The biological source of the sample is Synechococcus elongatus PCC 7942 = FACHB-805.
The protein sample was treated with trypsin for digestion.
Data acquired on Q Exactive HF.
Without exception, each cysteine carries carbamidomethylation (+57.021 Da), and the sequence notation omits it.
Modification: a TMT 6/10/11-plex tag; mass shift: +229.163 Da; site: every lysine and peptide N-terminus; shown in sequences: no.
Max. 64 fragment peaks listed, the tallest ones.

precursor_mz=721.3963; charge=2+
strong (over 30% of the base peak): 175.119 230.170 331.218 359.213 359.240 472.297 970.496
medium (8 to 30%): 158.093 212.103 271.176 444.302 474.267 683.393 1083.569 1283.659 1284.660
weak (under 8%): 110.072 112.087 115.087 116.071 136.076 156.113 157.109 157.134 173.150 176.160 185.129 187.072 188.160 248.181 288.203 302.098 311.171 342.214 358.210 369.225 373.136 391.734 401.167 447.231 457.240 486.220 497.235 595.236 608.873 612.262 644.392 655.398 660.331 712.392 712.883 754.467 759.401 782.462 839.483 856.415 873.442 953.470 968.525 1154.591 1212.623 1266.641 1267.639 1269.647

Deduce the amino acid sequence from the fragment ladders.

A precursor at m/z 721.3963 with charge 2+ means a neutral mass of 1440.778 Da.

y-ion ladder, read starting at the C-terminus, from H2O plus a proton (19.018):
y1 175.119: +156.101 = R
y2 288.203: +113.084 = L/I
y3 359.240: +71.037 = A
y4 474.267: +115.027 = D
y 660.331: +186.064 = a gap that fits W, or A + D, or E + G (order open)
y 759.401: +99.070 = V
y 873.442: +114.041 = N
y 970.496: +97.054 = P
Whole peptide (MH+) minus the last y ion: 471.29 = a gap that fits E + L/I, after taking off the terminal +229.16 (order open)

b ladder, read from the N-terminal end, beginning with a proton (1.007):
b1 359.213: +358.206 = E with the terminal +229.16
b2 472.297: +113.084 = L/I
b4 683.393: +211.096 = a gap that fits N + P (order open)
b5 782.462: +99.069 = V
b6 839.483: +57.021 = G
b7 968.525: +129.042 = E
b 1154.591: +186.066 = a gap that fits W, or A + D, or E + G (order open)
Gap from the last b ion to MH+ - H2O: 269.18 = a gap that fits L/I + R (order open)

Match = EIPNVGEDALR, mass (calc.) = 1440.778 Da. Note that the steps do not separate L from I.

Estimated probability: 99%
Fragment ions: 112.087 is R-NH3 immonium | 157.109 is y1-H2O | 157.134 is internal AL-CO | 158.093 is y1-NH3 | 175.119 is y1 | 185.129 is internal AL | 187.072 is internal GE | 212.103 is internal PN | 230.170 is intact tag | 271.176 is y2-NH3 | 288.203 is y2 | 302.098 is internal GED | 311.171 is internal PNV | 331.218 is a1 | 342.214 is y3-NH3 | 359.213 is b1 | 359.240 is y3 | 373.136 is internal GEDA | 401.167 is internal VGED | 444.302 is a2 | 457.240 is y4-NH3 | 472.297 is b2 | 474.267 is y4 | 497.235 is internal PNVGE | 612.262 is internal PNVGED | 655.398 is a4 | 660.331 is y6 | 683.393 is b4 | 712.392 is prec-H2O(2+) | 712.883 is prec-NH3(2+) | 754.467 is a5 | 759.401 is y7 | 782.462 is b5 | 839.483 is b6 | 856.415 is y8-NH3 | 873.442 is y8 | 953.470 is y9-NH3 | 968.525 is b7 | 970.496 is y9 | 1154.591 is b9